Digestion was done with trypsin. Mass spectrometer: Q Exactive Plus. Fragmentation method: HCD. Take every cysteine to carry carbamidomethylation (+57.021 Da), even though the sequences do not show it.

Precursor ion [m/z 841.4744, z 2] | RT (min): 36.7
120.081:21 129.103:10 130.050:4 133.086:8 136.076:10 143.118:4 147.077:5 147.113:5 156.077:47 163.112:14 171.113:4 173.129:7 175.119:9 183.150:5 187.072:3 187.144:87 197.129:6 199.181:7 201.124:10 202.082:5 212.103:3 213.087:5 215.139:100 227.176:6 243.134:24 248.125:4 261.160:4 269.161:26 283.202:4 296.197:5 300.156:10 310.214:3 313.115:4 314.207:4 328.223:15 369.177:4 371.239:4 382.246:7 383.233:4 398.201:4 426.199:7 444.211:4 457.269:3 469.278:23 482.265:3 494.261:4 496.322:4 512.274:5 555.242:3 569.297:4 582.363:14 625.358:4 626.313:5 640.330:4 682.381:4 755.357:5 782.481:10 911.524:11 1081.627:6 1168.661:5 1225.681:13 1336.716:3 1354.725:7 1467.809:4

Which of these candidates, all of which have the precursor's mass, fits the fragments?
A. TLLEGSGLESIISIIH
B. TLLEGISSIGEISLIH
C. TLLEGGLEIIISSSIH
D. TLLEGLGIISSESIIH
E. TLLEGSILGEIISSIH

TLLEGSGLESIISIIH (A). Per candidate, the matched b and y ions number 15 for A, 12 for B, 9 for C, 11 for D and 10 for E.

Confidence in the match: 0.99
Peak assignments:
143.118,internal GL-CO
156.077,y1
171.113,internal GL
173.129,internal SI-CO
187.072,internal EG
187.144,a2
197.129,b2-H2O
199.181,internal LL-CO
201.124,internal SI
202.082,internal GSG
215.139,b2
227.176,internal LL
243.134,internal LE
269.161,y2
296.197,internal SII-H2O
300.156,internal LEG
310.214,b3-H2O
314.207,internal SII
328.223,b3
382.246,y3
457.269,b4
469.278,y4
582.363,y5
640.330,b7-H2O
782.481,y7
911.524,y8
1081.627,y10
1168.661,y11
1225.681,y12
1336.716,y13-H2O
1354.725,y13
1467.809,y14